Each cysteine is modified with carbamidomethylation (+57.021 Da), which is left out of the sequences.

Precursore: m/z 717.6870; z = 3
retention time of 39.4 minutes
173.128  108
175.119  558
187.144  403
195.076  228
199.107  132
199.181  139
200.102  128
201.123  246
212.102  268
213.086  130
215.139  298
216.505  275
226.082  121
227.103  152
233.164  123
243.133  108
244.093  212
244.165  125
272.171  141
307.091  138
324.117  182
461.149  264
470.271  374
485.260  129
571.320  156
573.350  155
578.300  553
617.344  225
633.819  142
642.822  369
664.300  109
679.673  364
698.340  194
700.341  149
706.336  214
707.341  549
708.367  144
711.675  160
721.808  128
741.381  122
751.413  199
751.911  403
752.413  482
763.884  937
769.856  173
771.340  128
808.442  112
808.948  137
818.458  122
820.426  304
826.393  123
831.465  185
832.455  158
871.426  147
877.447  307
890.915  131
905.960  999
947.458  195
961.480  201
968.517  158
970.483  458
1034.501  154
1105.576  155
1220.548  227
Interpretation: NPEGNLLEEPICPDELRR
Confidence: firm, 99%
Close rivals: none
Molecular formula: C90H147N27O32S | Calculated monoisotopic mass: 2150.0426 Da | Intensity explained: 50% | Bond coverage: 11 of 17 | Measured neutral mass: 2150.039 Da | Peptide ends: one end was not made by the enzyme
Peaks accounted for: 175.119 (y1), 195.076 (b2-NH3), 199.107 (int(PE-CO)), 212.102 (b2), 213.086 (int(PD)), 215.139 (int(LE-CO)), 227.103 (int(PE)), 243.133 (int(LE)), 324.117 (b3-NH3), 485.260 (int(LLEE)), 573.350 (y4), 578.300 (y9++), 633.819 (y10-H2O++), 642.822 (y10++), 679.673 (y17+++), 698.340 (y11-H2O++), 707.341 (y11++), 763.884 (y12++), 820.426 (y13++), 877.447 (y14++), 905.960 (y15++), 961.480 (y16-H2O++), 970.483 (y16++)

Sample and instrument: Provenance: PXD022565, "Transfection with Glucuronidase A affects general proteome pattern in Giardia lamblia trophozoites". The sample analysed here came from Giardia duodenalis assemblage B. Experimental condition: strain: WBC6; material: trophozoites; genotype: wild type (untransfected); medium: modified TYI-S-33. Cleavage enzyme: trypsin. The peptide ions were fragmented by HCD; the mass spectrometer was Q Exactive HF.